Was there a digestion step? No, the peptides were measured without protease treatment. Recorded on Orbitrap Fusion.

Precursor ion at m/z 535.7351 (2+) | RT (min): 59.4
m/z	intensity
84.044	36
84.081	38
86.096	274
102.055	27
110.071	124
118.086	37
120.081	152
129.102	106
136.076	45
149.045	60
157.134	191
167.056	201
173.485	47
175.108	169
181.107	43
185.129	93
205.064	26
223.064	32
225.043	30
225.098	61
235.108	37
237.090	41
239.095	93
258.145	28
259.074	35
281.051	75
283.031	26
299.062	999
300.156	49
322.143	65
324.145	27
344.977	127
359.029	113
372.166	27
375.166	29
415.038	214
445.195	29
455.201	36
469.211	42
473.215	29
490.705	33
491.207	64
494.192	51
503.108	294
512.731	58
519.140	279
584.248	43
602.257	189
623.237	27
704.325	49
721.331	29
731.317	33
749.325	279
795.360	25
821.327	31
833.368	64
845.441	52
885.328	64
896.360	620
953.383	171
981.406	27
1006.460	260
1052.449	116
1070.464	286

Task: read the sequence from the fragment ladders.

Neutral precursor mass: 1069.456 Da, from m/z 535.7351 at charge 2+.

Take water plus a proton (19.018) as the start and read the y series from the C-terminus:
y1 118.086: +99.068 = V
y2 175.108: +57.022 = G
y3 322.143: +147.035 = M(+15.99)
y4 469.211: +147.068 = F
Interval from the last y ion to the full peptide (MH+): 601.25 = a stretch that the mass alone does not identify

b series from the N-terminal end, starting value H+ (1.007):
b2 225.098: +224.091 = possibly H + S
b3 372.166: +147.068 = F
b4 473.215: +101.049 = T
b5 602.257: +129.042 = E
b6 749.325: +147.068 = F
b7 896.360: +147.035 = M(+15.99)
b8 953.383: +57.023 = G
Taking water and the last b ion from MH+ leaves 99.07 = V

Together the steps give <gap 224.091>FTEFM(+15.99)GV, with each open stretch written as its mass.

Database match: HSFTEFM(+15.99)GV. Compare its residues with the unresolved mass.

The gap of 224.091 is HS, calculated 224.091.
The whole peptide comes to 1069.454 Da, against 1069.456 measured.

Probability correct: 99%
Labelled peaks:
m/z 84.044: imm. E-H2O
m/z 102.055: imm. E
m/z 110.071: imm. H
m/z 118.086: y1
m/z 120.081: imm. F
m/z 175.108: y2
m/z 225.098: b2
m/z 258.145: y3-CH4SO
m/z 322.143: y3
m/z 372.166: b3
m/z 375.166: b6++
m/z 455.201: b4-H2O
m/z 469.211: y4
m/z 473.215: b4
m/z 584.248: b5-H2O
m/z 602.257: b5
m/z 721.331: a6
m/z 731.317: b6-H2O
m/z 749.325: b6
m/z 896.360: b7
m/z 953.383: b8
m/z 1070.464: p